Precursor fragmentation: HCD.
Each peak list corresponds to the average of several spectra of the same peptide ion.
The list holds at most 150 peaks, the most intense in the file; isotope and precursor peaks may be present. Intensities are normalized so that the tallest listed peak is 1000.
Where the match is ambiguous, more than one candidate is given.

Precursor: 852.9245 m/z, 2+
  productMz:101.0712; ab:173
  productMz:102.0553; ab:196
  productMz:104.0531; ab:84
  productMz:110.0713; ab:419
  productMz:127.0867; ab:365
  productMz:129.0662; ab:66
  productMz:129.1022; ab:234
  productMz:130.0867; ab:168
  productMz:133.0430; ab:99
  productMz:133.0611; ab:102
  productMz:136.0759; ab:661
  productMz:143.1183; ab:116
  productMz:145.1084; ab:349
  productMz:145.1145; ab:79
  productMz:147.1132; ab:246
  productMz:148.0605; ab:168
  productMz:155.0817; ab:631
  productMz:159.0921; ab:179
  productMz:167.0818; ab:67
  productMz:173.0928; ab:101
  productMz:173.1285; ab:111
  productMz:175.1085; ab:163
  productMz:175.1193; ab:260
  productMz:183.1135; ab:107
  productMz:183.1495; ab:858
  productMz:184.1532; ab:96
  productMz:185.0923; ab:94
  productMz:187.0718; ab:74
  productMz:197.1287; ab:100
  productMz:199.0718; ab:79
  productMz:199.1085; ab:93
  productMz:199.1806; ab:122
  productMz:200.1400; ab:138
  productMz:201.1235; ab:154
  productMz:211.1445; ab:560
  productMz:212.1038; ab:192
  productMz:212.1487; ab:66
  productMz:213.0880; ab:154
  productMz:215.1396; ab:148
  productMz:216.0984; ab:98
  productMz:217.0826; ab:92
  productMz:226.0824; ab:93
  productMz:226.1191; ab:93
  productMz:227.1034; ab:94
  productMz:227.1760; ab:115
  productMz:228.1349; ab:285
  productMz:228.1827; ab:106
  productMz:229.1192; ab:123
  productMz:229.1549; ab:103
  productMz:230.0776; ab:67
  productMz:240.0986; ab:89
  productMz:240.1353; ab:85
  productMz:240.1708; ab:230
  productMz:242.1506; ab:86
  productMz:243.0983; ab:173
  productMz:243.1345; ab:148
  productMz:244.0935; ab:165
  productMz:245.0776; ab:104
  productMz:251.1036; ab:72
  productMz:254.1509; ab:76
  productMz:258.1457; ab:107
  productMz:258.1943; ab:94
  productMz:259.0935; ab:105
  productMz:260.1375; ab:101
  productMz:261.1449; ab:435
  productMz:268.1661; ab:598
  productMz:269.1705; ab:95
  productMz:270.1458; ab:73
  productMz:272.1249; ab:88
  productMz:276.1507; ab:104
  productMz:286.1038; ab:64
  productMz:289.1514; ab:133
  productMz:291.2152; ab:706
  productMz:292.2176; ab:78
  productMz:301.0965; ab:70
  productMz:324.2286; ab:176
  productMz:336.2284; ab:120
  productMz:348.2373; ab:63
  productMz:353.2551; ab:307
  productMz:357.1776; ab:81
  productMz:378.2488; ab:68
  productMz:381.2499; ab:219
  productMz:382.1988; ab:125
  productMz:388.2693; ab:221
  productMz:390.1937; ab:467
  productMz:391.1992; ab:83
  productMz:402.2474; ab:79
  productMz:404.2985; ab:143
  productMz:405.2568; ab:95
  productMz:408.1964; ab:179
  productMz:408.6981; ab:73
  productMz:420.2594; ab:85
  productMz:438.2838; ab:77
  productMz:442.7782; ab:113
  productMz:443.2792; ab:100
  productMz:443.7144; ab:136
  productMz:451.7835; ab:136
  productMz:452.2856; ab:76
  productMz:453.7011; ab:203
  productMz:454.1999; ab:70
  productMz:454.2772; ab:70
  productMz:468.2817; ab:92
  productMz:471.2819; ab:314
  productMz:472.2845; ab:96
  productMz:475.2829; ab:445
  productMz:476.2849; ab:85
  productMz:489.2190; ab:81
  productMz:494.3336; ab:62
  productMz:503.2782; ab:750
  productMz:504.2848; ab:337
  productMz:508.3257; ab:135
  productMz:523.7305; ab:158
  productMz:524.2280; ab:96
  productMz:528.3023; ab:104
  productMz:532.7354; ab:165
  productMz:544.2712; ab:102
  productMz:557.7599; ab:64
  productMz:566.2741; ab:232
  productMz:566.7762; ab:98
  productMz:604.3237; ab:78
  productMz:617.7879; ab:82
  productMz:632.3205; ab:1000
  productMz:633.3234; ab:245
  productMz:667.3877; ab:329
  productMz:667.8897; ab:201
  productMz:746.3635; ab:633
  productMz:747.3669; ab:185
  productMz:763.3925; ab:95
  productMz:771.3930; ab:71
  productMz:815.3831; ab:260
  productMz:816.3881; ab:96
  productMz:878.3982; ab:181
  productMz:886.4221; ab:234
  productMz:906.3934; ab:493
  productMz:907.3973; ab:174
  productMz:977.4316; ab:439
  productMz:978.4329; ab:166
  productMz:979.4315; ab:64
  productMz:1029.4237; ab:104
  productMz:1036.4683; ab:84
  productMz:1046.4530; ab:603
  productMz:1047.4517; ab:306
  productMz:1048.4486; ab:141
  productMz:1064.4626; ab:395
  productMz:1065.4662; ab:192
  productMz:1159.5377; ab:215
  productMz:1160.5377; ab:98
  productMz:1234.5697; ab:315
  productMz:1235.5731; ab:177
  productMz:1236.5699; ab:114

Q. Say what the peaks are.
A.
148.0605 y1 +E
261.1449 y2 +L
471.2819 y4 +PL
528.3023 y5 +G
276.1507 b1 +[+144.1021]-M
390.1937 b2 +N
503.2782 b3 +I
632.3205 b4 +E
746.3635 b5 +N
906.3934 b6 +C[+57.0215]
977.4316 b7 +A
1064.4626 b8 +S
1234.5697 b10 +LG
243.1345 y2-18
1046.4530 b8-18
1159.5377 b9-18
475.2829 a3
604.3237 a4
878.3982 a6
1036.4683 a8
240.1353 internal SLG-18
258.1457 internal SLG
268.1661 internal LGP
324.2286 internal PLL
357.1776 internal NIE
381.2499 internal LGPL
102.0553 imm E
104.0531 imm M
133.0430 imm C(cam)
145.1084 tag ion
269.1705 internal LGP isotope
391.1992 b2 isotope
472.2845 y4 isotope
476.2849 a3 isotope
504.2848 b3 isotope
633.3234 b4 isotope
747.3669 b5 isotope
907.3973 b6 isotope
978.4329 b7 isotope
979.4315 b7 2nd isotope
1047.4517 b8-18 isotope
1048.4486 b8-18 2nd isotope
1065.4662 b8 isotope
1160.5377 b9-18 isotope
1235.5731 b10 isotope
1236.5699 b10 2nd isotope

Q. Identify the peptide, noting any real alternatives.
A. [+144.1021]-MNIENC[+57.0215]ASLGPLLE (confidence 99%)